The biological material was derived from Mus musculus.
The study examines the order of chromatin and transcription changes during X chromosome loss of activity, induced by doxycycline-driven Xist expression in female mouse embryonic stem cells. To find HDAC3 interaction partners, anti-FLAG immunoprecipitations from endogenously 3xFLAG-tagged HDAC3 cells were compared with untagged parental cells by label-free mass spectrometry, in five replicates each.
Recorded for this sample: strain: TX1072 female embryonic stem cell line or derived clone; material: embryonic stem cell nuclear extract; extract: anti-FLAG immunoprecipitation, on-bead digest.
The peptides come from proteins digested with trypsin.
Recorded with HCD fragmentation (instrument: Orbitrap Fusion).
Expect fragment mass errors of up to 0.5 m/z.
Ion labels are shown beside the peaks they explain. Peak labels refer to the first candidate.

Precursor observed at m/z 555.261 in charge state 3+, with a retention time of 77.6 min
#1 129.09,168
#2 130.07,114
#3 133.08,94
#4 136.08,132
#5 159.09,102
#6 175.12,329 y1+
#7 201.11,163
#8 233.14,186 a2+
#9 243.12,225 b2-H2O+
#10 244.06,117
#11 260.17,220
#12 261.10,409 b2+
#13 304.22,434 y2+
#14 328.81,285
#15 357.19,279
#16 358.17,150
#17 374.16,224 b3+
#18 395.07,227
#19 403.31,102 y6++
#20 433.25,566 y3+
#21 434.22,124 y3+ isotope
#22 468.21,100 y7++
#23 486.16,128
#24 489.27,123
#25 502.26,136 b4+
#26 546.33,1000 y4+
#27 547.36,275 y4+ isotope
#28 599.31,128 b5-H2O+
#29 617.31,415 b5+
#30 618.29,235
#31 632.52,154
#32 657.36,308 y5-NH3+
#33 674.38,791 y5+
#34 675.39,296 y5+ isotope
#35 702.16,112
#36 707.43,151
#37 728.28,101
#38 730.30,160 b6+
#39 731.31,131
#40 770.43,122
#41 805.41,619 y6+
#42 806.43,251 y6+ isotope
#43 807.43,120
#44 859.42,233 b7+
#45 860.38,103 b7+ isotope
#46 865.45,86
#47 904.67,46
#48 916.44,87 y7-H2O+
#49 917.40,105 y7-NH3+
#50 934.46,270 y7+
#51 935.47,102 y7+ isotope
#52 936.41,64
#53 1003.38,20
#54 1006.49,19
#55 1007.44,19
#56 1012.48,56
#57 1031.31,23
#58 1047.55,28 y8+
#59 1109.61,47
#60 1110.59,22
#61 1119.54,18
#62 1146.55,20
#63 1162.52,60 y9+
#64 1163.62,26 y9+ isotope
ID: MELQDLEMQLEER
Posterior probability: 99%
Formula: C68H114N18O26S2
Intensity explained: 68%
Backbone bonds with an ion: 11 of 12
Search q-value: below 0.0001
Protein match: Protein ITPRID2 (Itprid2, Q922B9)
Protein positions: 1009-1021
Species: Mus musculus